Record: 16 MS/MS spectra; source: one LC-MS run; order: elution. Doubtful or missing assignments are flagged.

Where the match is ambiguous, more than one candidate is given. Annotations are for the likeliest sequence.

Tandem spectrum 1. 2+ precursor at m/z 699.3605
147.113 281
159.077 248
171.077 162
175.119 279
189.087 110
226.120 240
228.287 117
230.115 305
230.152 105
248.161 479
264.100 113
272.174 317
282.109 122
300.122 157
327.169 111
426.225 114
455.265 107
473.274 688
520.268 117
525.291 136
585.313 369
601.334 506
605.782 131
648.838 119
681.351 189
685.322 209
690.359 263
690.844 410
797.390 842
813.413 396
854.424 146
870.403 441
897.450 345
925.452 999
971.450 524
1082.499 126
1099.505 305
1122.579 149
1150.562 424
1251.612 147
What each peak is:
y1	147.113
b2	159.077
internal PQ	226.120
b3	230.115
y2-H2O	230.152
y2	248.161
internal PQT	327.169
y4-H2O	455.265
y4	473.274
b6	585.313
y6	601.334
y13++	648.838
precursor-H2O++	690.359
precursor-NH3++	690.844
b8	797.390
y8	813.413
b10	925.452
b12	1150.562
b13	1251.612
Putative peptide: TGAAQRPN(+0.98)GAPQTK
Match confidence: very high

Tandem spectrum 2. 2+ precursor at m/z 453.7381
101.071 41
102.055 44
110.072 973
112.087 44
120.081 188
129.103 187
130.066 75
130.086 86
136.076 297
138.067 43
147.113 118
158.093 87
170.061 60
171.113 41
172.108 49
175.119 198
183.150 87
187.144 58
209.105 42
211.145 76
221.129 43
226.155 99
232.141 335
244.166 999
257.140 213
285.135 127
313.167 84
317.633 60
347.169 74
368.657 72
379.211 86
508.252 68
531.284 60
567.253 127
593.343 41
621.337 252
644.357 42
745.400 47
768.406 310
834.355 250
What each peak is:
imm(E)	102.055
imm(H)	110.072
imm(R-NH3)	112.087
imm(F)	120.081
y1-NH3	158.093
y1	175.119
a2	257.140
b2	285.135
y3	379.211
y4	508.252
y5	621.337
y6	768.406
Putative peptide: HFLEGFR isolated at M+1
Match confidence: very high

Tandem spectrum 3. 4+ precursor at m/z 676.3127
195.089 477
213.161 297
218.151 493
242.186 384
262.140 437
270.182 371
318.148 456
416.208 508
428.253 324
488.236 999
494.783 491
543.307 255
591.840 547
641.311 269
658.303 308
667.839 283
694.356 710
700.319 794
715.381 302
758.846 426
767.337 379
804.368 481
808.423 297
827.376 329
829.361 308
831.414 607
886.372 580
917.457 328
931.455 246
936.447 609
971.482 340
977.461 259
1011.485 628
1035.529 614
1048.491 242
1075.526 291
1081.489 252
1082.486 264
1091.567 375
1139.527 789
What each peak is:
y2	218.151
y7++	416.208
b6	641.311
y6	694.356
y14++	758.846
b7	804.368
y15++	827.376
b15++	829.361
y7	831.414
b8	917.457
b9	1048.491
Putative peptide: LAGHDFYIMHGNADDNVHYQNAAK isolated at M+1
Match confidence: high

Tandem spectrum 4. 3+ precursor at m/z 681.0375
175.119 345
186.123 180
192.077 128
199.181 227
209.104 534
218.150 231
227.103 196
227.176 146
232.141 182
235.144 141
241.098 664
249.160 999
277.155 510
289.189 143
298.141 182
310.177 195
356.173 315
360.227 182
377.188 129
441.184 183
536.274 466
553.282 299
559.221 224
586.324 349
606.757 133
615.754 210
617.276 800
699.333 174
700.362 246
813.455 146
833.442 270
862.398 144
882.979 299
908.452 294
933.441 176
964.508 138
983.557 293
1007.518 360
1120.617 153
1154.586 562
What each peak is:
y2	218.150
a2	249.160
b2	277.155
y3	289.189
internal PEA	298.141
y4	360.227
y6	586.324
y7	700.362
y8	813.455
y15++	833.442
y16++	882.979
y17++	964.508
y10	983.557
y11	1120.617
Putative peptide: IYVTK(+57.02)MQHGLINPEAAAK
Match confidence: low
Next best: IYVTKM(+57.02)QHGLINPEAAAK [very low]
The fragments leave the site open.

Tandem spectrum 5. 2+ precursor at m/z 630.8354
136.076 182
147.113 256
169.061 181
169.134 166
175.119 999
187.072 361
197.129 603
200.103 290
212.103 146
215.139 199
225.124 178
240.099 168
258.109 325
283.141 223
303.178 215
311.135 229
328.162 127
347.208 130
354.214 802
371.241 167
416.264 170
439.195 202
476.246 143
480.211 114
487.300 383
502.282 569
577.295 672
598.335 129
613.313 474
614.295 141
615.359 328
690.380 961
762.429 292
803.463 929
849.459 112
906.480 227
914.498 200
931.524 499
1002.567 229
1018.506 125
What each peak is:
b2-H2O	169.061
y1	175.119
b2	187.072
internal LT-H2O	197.129
internal AQ	200.103
internal LT	215.139
b3-H2O	240.099
b3	258.109
b4-H2O	311.135
internal GAAQ	328.162
y3	347.208
b5-H2O	439.195
y4	476.246
y5	577.295
y6	690.380
y7	803.463
y8-NH3	914.498
y8	931.524
y9	1002.567
Putative peptide: EGAAQLLTETAR isolated at M+1
Match confidence: very high

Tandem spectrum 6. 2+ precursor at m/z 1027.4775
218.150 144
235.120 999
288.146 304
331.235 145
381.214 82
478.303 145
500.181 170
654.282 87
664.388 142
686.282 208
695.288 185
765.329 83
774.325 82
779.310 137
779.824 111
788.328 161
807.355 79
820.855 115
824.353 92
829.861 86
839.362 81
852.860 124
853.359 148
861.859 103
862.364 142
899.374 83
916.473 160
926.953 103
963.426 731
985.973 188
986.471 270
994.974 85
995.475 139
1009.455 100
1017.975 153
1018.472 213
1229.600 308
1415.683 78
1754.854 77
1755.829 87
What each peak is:
y2	218.150
b2	235.120
b3-H2O	288.146
y3	331.235
y4	478.303
y5	664.388
b12-H2O++	686.282
b12++	695.288
b13++	788.328
b7	824.353
b14-H2O++	852.860
b14-H2O++ isotope	853.359
b14++	861.859
b14++ isotope	862.364
y7	916.473
precursor-CH4SO++	994.974
precursor-CH4SO++ isotope	995.475
precursor-H2O++	1017.975
precursor-NH3++	1018.472
y10	1229.600
y11	1415.683
Putative peptide: HPAM(+15.99)ANWPTDHDWFIAK isolated at M+1
Match confidence: very high

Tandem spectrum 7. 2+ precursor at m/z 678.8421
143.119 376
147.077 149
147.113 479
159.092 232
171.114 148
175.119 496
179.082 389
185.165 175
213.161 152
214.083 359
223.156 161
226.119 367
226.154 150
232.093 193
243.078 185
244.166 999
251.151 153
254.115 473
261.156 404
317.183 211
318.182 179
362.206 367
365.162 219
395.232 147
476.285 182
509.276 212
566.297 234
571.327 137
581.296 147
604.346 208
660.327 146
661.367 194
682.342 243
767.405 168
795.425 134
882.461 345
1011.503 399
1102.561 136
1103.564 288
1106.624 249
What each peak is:
a2	147.077
y1	147.113
b3-H2O	214.083
b3	232.093
y3	395.232
y5	581.296
y6	682.342
y7	795.425
y8	882.461
y9	1011.503
Putative peptide: SSGIESLTADTFK isolated at M+1
Match confidence: very high

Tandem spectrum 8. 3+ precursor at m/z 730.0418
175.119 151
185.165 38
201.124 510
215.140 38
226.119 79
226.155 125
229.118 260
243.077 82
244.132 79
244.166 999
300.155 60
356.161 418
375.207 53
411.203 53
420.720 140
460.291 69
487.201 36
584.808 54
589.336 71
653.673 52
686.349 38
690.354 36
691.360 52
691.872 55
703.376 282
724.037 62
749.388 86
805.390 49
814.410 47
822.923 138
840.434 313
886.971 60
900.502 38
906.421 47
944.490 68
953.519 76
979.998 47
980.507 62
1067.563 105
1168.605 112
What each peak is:
y1	175.119
a2	201.124
internal TL	215.140
b2	229.118
internal DK	244.132
b3	300.155
y7++	420.720
y4	460.291
y10++	584.808
y5	589.336
y17+++	653.673
y6-NH3	686.349
b6	690.354
b6 isotope	691.360
y12++	691.872
y6	703.376
precursor-NH3+++	724.037
y13++	749.388
y14-NH3++	814.410
y14++	822.923
y7	840.434
y15++	886.971
b8	906.421
y16++	944.490
y8	953.519
y17++	979.998
y17++ isotope	980.507
y9	1067.563
y10	1168.605
Putative peptide: DLADKFDTLTNLHNETLAR isolated at M+1
Match confidence: very high

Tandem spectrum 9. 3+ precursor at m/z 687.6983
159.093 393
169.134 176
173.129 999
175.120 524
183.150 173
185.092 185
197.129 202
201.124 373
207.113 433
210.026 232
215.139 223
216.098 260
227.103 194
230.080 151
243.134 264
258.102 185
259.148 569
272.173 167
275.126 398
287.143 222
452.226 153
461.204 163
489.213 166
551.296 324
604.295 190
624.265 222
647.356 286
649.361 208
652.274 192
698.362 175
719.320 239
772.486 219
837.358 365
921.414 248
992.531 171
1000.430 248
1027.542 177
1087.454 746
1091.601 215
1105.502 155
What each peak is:
a2	207.113
y5	649.361
y8	992.531
y9	1091.601
Putative peptide: FSQQEVHIVLETPELYK isolated at M+1
Match confidence: low

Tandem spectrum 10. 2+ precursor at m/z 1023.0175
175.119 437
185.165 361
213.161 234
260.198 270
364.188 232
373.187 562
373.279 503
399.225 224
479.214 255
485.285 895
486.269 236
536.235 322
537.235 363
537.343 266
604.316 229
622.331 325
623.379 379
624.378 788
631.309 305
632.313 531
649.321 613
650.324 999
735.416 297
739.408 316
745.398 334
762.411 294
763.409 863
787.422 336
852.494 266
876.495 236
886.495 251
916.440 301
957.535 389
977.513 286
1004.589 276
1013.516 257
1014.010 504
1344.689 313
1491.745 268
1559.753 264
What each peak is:
y1	175.119
a2	185.165
b2	213.161
y5	485.285
y7-NH3	787.422
y8-NH3	886.495
y15++	916.440
y9-NH3	957.535
precursor-H2O++	1013.516
precursor-NH3++	1014.010
y12-NH3	1344.689
y13-NH3	1491.745
b12	1559.753
Putative peptide: IVC(+57.02)YFSNWAVYRPGVGR isolated at M+1
Match confidence: high

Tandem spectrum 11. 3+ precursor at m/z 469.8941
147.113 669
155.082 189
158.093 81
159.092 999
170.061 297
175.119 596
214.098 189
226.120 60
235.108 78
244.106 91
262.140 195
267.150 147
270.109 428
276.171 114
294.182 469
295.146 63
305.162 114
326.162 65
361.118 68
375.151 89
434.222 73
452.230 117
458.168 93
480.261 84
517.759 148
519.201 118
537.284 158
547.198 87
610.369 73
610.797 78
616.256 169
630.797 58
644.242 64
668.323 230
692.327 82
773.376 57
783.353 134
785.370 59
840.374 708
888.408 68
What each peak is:
y1	147.113
imm(W)	159.092
y2	262.140
y8++	517.759
y9++	610.797
y6	692.327
Putative peptide: WWWRPFGEDK isolated at M+1
Match confidence: very high

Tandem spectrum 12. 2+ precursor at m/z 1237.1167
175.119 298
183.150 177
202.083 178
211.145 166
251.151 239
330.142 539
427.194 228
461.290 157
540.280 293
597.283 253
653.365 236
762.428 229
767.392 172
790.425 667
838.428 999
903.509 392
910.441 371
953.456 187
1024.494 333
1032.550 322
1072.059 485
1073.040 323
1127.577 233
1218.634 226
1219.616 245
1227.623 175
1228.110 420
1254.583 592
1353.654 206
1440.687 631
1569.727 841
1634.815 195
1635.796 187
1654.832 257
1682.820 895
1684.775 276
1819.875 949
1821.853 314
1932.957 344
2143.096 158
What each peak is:
y1	175.119
internal PI-CO	183.150
b2	202.083
internal PI	211.145
internal LH	251.151
b3	330.142
b4	427.194
internal PILH	461.290
b5	540.280
y4	597.283
b6	653.365
a7	762.428
y6	767.392
b7	790.425
y7	838.428
b8	903.509
y16++	910.441
y8	953.456
y9	1024.494
b9	1032.550
y19++	1072.059
y20-NH3++	1127.577
precursor-H2O++	1227.623
precursor-NH3++	1228.110
y11	1254.583
y12	1353.654
y13	1440.687
y14	1569.727
b15	1634.815
y15	1682.820
y16	1819.875
y17	1932.957
y19	2143.096
Putative peptide: SNQPILHLESVTEADAGIYVC(+57.02)R isolated at M+1
Match confidence: very high

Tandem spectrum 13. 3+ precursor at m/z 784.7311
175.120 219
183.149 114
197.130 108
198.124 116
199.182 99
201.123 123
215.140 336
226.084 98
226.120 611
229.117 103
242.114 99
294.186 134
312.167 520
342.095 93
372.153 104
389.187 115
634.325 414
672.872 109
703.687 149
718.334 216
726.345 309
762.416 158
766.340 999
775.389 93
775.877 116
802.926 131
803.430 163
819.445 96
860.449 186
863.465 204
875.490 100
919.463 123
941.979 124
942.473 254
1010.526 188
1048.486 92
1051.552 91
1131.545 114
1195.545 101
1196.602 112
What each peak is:
a2	215.140
internal GPS	242.114
y2	294.186
internal PQY	389.187
y5	634.325
y6	762.416
y16++	802.926
y16++ isotope	803.430
y17++	860.449
y7	875.490
y18++	941.979
y18++ isotope	942.473
Putative peptide: ELPQYN(+0.98)GGFGGPSGLLKPNEFK isolated at M+2
Match confidence: high

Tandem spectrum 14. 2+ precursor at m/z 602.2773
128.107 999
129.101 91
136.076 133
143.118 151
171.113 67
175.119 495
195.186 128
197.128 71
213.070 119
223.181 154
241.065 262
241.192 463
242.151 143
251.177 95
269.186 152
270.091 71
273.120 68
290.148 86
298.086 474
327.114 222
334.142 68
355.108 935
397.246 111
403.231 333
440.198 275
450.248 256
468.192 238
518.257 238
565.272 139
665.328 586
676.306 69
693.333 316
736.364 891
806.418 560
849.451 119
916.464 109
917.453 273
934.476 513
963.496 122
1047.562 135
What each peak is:
internal GL-CO	143.118
internal GL	171.113
y1	175.119
a2	213.070
b2	241.065
internal GLA	242.151
a3	270.091
y2-NH3	273.120
y2	290.148
b3	298.086
a4	327.114
internal AFD	334.142
b4	355.108
y3	403.231
a5	440.198
b5	468.192
y4	518.257
y5	665.328
y6	736.364
y7	849.451
y9	963.496
Putative peptide: C(+39.99)PGGLAFDIDR
Match confidence: moderate

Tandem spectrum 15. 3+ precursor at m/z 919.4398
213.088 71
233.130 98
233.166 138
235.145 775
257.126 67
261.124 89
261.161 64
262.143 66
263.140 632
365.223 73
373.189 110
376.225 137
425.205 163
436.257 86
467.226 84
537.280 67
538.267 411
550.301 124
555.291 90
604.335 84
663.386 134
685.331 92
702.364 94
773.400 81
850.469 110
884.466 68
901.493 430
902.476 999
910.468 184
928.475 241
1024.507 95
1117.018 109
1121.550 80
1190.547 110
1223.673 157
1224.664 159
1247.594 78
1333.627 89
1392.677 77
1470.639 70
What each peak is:
a2	235.145
y2	262.143
b2	263.140
internal PFQ	373.189
b3	376.225
y3	425.205
y7	910.468
y16++	928.475
y8	1024.507
y19++	1117.018
y20++	1190.547
b21++	1247.594
Putative peptide: YVLFGC(+57.02)C(+57.02)PPTHQASINPFQIYDK isolated at M+1
Match confidence: high

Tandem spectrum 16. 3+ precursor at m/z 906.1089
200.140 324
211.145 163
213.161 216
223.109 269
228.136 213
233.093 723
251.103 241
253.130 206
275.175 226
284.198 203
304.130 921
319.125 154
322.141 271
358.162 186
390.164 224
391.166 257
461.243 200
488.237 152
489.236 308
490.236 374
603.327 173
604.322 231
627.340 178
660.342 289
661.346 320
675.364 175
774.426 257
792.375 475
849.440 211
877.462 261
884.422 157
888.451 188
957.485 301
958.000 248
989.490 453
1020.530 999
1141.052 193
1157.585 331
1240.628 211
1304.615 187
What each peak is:
internal PL	211.145
a2	223.109
b2-H2O	233.093
b2	251.103
b3-H2O	304.130
b3	322.141
y14++	884.422
y16-CH4SO++	957.485
y16++	989.490
y8	1020.530
y19++	1141.052
y9	1157.585
y10-CH4SO	1240.628
y10	1304.615
Putative peptide: YSAIDTSPLSNYVM(+15.99)HPSWNFITR isolated at M+1
Match confidence: high

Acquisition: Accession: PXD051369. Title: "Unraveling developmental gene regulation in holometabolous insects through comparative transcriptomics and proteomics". Taxonomy: Bombyx mori. Sample conditions: material: whole animal; time: pupa, day 3 post-pupation; stage: pupa. Protease used: trypsin. The measurements used Orbitrap Exploris 480 as the mass spectrometer and HCD for fragmentation.